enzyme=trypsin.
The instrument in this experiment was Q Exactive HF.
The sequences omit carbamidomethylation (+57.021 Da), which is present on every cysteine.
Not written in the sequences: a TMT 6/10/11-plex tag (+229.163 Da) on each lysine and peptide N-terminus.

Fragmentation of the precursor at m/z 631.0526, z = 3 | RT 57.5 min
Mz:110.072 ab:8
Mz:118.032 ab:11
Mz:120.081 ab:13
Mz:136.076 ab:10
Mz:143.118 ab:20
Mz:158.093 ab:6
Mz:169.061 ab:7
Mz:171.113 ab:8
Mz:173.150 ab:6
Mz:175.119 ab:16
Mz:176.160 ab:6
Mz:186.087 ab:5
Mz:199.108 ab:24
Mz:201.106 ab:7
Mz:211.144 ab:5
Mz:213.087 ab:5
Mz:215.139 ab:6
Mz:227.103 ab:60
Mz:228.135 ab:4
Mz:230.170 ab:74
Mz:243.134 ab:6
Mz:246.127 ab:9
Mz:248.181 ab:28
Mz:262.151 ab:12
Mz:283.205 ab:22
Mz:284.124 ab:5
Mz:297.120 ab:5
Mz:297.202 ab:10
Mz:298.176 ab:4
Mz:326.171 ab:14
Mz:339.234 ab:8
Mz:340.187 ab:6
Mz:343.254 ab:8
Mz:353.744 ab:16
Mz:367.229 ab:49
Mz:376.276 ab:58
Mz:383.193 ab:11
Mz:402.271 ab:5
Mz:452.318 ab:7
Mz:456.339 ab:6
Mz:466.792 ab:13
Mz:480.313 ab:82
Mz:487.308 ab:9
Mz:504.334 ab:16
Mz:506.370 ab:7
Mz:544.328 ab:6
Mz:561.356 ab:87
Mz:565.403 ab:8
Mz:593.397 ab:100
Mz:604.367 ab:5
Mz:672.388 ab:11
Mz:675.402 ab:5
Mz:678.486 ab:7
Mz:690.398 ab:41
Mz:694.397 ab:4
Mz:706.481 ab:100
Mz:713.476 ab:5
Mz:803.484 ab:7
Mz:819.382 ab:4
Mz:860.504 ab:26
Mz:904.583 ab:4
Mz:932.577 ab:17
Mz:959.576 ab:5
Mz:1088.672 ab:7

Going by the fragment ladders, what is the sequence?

Charge 3+ and m/z 631.0526 put the neutral mass of the precursor at 1890.136 Da.

Beginning at water plus a proton (19.018), read the y ions from the C-terminus:
y1 376.276: +357.258 = K(+229.16)
y2 504.334: +128.058 = Q
y3 561.356: +57.022 = G
y4 690.398: +129.042 = E
y5 803.484: +113.086 = L/I
y6 860.504: +57.020 = G
y7 959.576: +99.072 = V
Subtract the last y ion from the whole peptide (MH+): 931.57 = a stretch of undetermined residues

b series, reading in from the N-terminus, initial value a proton (1.007):
b1 367.229: +366.222 = H with the terminal +229.16
b2 480.313: +113.084 = L/I
b3 593.397: +113.084 = L/I
b4 706.481: +113.084 = L/I
b6 932.577: +226.096 = possibly E + P (order not shown)
b? 1088.672: +156.095 = possibly R, or G + V (order not shown)

Sequence with mass gaps: HLLL<gap 226.096>VGLEGQK. L = Leu or Ile.

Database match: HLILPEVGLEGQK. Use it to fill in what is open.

- PE: calculated 226.095, observed 226.096
The peptide's calculated mass is 1890.134 Da.

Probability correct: 99%
Fragment assignments:
706.481,b4
593.397,b3
561.356,y3
480.313,b2
230.170,tag ion
227.103,int. PE
376.276,y1
367.229,b1
690.398,y4
860.504,y6
199.108,int. PE-28
143.118,int. GL-28
932.577,b6
504.334,y2
353.744,b4^2+
326.171,int. PEV
466.792,b6^2+
383.193,int. PEVG
672.388,y4-18
297.202,b3^2+
487.308,y2-17
110.072,H immonium
171.113,int. GL
565.403,a3
339.234,a1
1088.672,b8
452.318,a2
803.484,y5
678.486,a4
215.139,int. LE-28
243.134,int. LE
158.093,int. GQ-28
340.187,int. LPE
544.328,y3-17
402.271,b5^2+
959.576,y7
211.144,int. LP
186.087,int. GQ
904.583,a6